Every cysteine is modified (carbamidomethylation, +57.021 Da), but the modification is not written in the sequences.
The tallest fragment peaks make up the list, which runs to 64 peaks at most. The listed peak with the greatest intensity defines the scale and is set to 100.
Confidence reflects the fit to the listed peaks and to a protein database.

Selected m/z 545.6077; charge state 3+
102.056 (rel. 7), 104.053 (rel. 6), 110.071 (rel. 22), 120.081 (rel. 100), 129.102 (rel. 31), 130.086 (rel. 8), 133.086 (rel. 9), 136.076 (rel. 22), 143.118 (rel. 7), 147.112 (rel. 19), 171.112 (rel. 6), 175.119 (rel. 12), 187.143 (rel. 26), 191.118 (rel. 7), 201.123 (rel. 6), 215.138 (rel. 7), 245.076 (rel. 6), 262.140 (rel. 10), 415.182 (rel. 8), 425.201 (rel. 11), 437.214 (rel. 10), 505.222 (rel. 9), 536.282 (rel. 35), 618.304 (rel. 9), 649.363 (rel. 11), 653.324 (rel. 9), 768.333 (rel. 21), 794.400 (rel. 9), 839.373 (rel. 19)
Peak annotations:
147.112,y1 +K
262.140,y2 +D
425.201,y3 +Y
653.324,y5 +EV
768.333,y6 +D
839.373,y7 +A
437.214,b4
536.282,b5 +V
649.363,b6 +I
129.102,y1-H2O
130.086,y1-NH3
102.056,a1
143.118,GL-CO internal
171.112,GL internal
245.076,DE internal
415.182,ADEV internal
110.071,imm. H
120.081,imm. F
136.076,imm. Y
Matches:
* EHGLVIFADEVYDK, very high, 99%
Modified residues: none
Elemental formula: C75H111N17O24
Monoisotopic mass: 1633.7988 Da
Precursor mass error: +1.5 ppm
Bonds covered: 9 of 13
Measured neutral mass: 1633.801 Da

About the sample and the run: Enzyme: trypsin. Acquisition details: instrument Q Exactive HF, fragmentation HCD.